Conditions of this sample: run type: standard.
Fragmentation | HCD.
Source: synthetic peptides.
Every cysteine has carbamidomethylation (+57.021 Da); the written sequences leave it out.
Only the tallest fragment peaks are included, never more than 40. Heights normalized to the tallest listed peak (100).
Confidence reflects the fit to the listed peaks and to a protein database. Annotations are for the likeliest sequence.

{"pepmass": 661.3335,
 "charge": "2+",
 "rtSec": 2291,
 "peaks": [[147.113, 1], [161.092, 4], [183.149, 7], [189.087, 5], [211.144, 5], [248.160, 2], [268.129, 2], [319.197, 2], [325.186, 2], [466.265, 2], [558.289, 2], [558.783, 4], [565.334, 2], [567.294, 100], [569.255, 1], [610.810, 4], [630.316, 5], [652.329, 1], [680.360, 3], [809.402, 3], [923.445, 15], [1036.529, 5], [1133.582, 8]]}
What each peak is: y1 +K at 147.11, y2 +T at 248.16, y3 +A at 319.20, y4 +F at 466.27, y5 +V at 565.33, y6 +D at 680.36, y7 +E at 809.40, y8 +N at 923.45, y9 +L at 1036.53, y10 +P at 1133.58, y10²⁺ at 567.29, y11²⁺ +S at 610.81, b2 +TS at 189.09, y10-H2O²⁺ at 558.29, y10-NH3²⁺ at 558.78, b3-H2O at 268.13, a2 at 161.09, precursor-H2O²⁺ at 652.33, int(PL-CO) at 183.15, int(PL) at 211.14, int(PLN) at 325.19, int(PLNED) at 569.26
Top candidate: TSPLNEDVFATK [99%]
Modified residues: none
Elemental formula: C58H92N14O21
Monoisotopic mass: 1320.6561 Da
Precursor error: -2.8 ppm
Bonds covered: 11 of 11
Order not shown by the fragments: none